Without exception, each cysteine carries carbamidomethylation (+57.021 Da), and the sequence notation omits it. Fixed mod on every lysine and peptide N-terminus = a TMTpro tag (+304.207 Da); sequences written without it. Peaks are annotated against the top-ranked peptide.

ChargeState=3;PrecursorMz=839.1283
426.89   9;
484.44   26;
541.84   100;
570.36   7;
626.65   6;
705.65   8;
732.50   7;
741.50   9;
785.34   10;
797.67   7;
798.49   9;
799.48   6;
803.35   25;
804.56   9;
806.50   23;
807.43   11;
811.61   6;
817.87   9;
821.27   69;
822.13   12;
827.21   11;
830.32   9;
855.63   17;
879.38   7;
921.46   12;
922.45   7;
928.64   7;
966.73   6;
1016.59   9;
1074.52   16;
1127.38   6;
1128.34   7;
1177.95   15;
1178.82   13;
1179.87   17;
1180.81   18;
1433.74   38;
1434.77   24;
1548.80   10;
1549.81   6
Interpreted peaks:
| m/z | ion |
|---|---|
| 426.89 | b2++ |
| 484.44 | b3++ |
| 541.84 | b4++ |
| 570.36 | b5++ |
| 732.50 | b9-H2O++ |
| 741.50 | b9++ |
| 806.50 | y7+ |
| 807.43 | y7+ iso1 |
| 855.63 | b11++ |
| 921.46 | y8+ |
| 922.45 | y8+ iso1 |
| 1016.59 | y9-H2O+ |
| 1433.74 | y14+ |
| 1434.77 | y14+ iso1 |
| 1548.80 | y15+ |
| 1549.81 | y15+ iso1 |
Peptide matches:
1) KDDN(+0.98)GIGTAIDFVLSNAR (confidence 99%)
Calculated monoisotopic mass: 2514.3575 Da; Share of listed intensity explained: 51%; Cleavages seen: 7 of 17; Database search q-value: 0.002; Neutral mass: 2514.363 Da

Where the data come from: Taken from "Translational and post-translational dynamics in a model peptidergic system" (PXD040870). The sample comes from Rattus norvegicus. Recorded for this sample: strain: Sprague Dawley; material: supraoptic nucleus (neuronal cell bodies); group: treatments mixed within TMT plex: control and 48 h water deprivation; fraction: 13. Cleavage enzyme: trypsin. Note that the data were acquired on Orbitrap Fusion Lumos with CID fragmentation. Fragment m/z values are accurate only to about 0.5.